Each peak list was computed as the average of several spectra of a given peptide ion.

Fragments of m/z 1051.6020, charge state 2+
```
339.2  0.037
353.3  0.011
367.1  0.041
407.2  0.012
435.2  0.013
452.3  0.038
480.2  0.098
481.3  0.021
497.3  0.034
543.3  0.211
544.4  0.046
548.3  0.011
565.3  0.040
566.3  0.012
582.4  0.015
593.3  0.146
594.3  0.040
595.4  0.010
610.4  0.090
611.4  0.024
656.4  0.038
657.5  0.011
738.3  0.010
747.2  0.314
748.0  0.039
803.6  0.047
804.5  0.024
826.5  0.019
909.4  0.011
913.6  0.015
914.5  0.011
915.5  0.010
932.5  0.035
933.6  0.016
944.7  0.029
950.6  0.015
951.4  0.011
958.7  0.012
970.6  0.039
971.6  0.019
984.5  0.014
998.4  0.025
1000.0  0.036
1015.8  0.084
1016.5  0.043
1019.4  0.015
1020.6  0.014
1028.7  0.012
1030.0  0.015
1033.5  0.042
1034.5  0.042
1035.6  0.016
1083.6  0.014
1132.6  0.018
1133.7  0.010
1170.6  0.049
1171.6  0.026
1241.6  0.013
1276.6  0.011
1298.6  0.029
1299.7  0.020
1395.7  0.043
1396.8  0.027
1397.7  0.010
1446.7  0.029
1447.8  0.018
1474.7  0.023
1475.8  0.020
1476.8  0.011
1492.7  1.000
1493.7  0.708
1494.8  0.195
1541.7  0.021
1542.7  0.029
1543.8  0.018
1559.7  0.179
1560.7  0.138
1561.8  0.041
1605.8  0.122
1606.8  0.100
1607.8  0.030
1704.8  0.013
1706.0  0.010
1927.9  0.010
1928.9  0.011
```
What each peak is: 480.2: b5-NH3; 481.3: b5-NH3 iso1; 497.3: b5; 543.3: y5; 544.4: y5 iso1; 593.3: b6-NH3; 594.3: b6-NH3 iso1; 610.4: b6; 611.4: b6 iso1; 656.4: y6; 657.5: y6 iso1; 747.2: y16 2+; 803.6: y17 2+; 932.5: b10; 933.6: b10 iso1; 970.6: y10; 971.6: y10 iso1; 1170.6: y12; 1298.6: y14; 1299.7: y14 iso1; 1395.7: y15; 1396.8: y15 iso1; 1446.7: b16; 1447.8: b16 iso1; 1474.7: y16-H2O; 1492.7: y16; 1493.7: y16 iso1; 1541.7: b17-H2O; 1542.7: b17-NH3; 1543.8: b17-NH3 iso1; 1559.7: b17; 1560.7: b17 iso1; 1605.8: y17; 1606.8: y17 iso1
Call: IGNLVLPPGASLGSGLIPEAAR
How sure: 99%
Formula: C94H160N26O28
Calculated mass: 2101.1895 Da
Matched intensity: 75%
Backbone bonds with an ion: 8 of 21
Stretches of unproven order: I1-V5, G9-A10, S11-L12, G13-L16, P18-R22

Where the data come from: Source organism: Rattus norvegicus. These are CID spectra. Fragment m/z values are accurate only to about 0.5.